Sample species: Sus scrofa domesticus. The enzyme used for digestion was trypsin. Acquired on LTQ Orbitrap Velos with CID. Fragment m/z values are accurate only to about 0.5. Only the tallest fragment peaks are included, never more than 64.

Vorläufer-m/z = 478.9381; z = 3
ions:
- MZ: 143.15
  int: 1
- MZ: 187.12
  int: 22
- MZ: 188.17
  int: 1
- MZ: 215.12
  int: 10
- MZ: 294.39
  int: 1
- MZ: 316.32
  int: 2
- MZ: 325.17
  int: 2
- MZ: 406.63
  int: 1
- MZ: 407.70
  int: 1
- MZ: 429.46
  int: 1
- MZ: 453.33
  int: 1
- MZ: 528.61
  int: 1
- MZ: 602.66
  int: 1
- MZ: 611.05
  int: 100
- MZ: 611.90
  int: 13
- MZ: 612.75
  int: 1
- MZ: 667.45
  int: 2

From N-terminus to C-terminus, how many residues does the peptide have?
It contains 11 residues.

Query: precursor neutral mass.
The value is 1433.792 Da, the product of (m/z − 1.00728) and 3.

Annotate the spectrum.
187.12: a2, 215.12: b2, 611.05: y9 2+, 667.45: y10 2+

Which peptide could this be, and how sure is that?
TLWEIQKELKF
Assignment confidence: 99%
Other contenders: nothing close